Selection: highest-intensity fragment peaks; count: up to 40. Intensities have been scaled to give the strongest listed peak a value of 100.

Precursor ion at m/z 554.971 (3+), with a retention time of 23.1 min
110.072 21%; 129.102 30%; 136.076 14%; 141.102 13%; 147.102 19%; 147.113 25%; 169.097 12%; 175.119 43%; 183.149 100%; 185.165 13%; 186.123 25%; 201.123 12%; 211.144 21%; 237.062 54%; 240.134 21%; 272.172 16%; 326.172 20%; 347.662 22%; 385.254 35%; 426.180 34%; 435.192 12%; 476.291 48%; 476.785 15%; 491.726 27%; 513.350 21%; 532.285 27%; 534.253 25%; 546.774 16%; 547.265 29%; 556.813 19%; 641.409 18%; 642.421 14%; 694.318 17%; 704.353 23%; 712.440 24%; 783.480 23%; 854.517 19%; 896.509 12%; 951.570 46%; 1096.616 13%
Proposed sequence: PLDGGGAGSPAAAQKPLR (99%)
PTMs: none | Monoisotopic mass: 1661.8849 Da | Share of listed intensity explained: 48% | Bonds covered: 10 of 17 | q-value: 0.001 | Protein: Uncharacterized protein (CHLRE_17g727550v5, A0A2K3CQR7) | Location: 1347-1364 | Order not shown by the fragments: P1-L2, G4-S9, P16-L17
Identified fragments:
ion	m/z
internal PA-CO	141.102
internal PA	169.097
y1	175.119
a2	183.149
b2	211.144
internal PAA	240.134
b3	326.172
y3	385.254
y9 2+	476.291
y4	513.350
y5	641.409
b9-H2O	694.318
y6	712.440
y7	783.480
y8	854.517
y9	951.570

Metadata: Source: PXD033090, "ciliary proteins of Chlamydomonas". Biological source: Chlamydomonas reinhardtii. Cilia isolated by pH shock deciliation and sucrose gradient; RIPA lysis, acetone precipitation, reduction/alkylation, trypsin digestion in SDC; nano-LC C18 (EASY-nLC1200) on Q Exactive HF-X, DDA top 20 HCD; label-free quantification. Sample conditions: strain: 21gr (CC-1690, mt+); genotype: wild type; material: cilia. Proteins were cut into peptides with trypsin. The spectra were recorded with HCD fragmentation.